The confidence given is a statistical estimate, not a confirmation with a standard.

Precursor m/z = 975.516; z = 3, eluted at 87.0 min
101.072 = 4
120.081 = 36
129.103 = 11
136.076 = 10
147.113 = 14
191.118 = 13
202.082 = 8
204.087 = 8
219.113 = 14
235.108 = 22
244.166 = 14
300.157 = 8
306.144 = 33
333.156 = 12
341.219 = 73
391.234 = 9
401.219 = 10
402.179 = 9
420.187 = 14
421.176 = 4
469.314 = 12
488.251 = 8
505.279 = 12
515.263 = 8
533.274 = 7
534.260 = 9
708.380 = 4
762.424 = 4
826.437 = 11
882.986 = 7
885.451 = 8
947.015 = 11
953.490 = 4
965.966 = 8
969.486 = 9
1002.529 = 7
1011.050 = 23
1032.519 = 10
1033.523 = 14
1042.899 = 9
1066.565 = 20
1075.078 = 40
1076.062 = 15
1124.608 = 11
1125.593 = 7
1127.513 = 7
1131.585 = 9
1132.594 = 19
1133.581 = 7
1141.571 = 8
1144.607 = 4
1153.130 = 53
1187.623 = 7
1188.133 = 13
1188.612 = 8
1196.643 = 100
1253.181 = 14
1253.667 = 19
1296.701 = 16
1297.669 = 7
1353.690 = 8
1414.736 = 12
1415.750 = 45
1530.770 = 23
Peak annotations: y1 = 147.113 | y2 = 244.166 | y3 = 341.219 | y4 = 469.314 | y13++ = 762.424 | y14++ = 826.437 | y15++ = 882.986 | y16++ = 947.015 | y17++ = 1011.050 | y18++ = 1075.078 | y19++ = 1124.608 | y20++ = 1153.130 | y21++ = 1196.643 | y22++ = 1253.181 | y23++ = 1296.701 | b2 = 219.113 | b3 = 333.156 | b4 = 420.187 | b5 = 533.274 | b10 = 1032.519 | y1-H2O = 129.103 | y17-NH3++ = 1002.529 | y18-NH3++ = 1066.565 | y20-NH3++ = 1144.607 | y21-H2O++ = 1187.623 | y21-NH3++ = 1188.133 | b4-H2O = 402.179 | b5-H2O = 515.263 | a2 = 191.118 | a5 = 505.279 | internal NS = 202.082 | internal FS = 235.108 | internal AFS = 306.144 | Imm-Q = 101.072 | Imm-F = 120.081 | Imm-Y = 136.076
Candidate peptides:
1) FANSLSGVQQQLQAFSTYRTVEKPPK (confidence 0.99)
Theoretical neutral mass: 2923.5192 Da; Cleavages seen: 16 of 25; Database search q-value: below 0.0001; Organism: Mus musculus

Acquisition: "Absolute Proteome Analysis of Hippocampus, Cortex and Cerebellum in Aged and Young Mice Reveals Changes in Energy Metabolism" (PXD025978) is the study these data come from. This sample is of Mus musculus origin. Digestion protease: trypsin. Instrument and fragmentation method: Q Exactive HF, HCD.